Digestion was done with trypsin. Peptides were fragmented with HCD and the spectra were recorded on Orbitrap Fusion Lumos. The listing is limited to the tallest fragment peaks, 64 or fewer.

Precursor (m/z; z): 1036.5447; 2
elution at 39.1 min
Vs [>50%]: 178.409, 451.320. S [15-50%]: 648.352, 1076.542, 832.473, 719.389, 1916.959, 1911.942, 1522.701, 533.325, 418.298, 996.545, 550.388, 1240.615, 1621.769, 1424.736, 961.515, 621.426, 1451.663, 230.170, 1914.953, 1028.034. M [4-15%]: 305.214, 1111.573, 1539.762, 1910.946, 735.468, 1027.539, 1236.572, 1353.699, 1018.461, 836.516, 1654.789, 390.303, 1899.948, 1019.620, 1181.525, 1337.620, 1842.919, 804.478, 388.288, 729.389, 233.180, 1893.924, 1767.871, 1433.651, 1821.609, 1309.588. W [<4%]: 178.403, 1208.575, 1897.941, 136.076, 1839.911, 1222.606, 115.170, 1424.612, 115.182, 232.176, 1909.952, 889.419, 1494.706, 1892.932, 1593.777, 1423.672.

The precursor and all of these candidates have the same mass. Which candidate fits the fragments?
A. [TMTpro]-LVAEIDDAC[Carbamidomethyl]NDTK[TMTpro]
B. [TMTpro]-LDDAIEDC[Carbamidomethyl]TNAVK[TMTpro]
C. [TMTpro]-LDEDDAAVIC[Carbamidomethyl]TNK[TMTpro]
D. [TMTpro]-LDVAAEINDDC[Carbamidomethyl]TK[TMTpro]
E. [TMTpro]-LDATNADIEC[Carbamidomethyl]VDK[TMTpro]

(B)

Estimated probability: 0.99
Fragment annotation:
* 305.214 = whole tag
* 390.303 = a1
* 418.298 = b1
* 451.320 = y1
* 533.325 = b2
* 550.388 = y2
* 621.426 = y3
* 648.352 = b3
* 719.389 = b4
* 735.468 = y4
* 804.478 = a5
* 832.473 = b5
* 836.516 = y5
* 961.515 = b6
* 996.545 = y6
* 1027.539 = parent-H2O++
* 1028.034 = parent-NH3++
* 1076.542 = b7
* 1111.573 = y7
* 1208.575 = a8
* 1222.606 = y8-H2O
* 1236.572 = b8
* 1240.615 = y8
* 1337.620 = b9
* 1353.699 = y9
* 1423.672 = a10
* 1424.736 = y10
* 1433.651 = b10-H2O
* 1451.663 = b10
* 1494.706 = a11
* 1522.701 = b11
* 1539.762 = y11
* 1593.777 = a12
* 1621.769 = b12
* 1654.789 = y12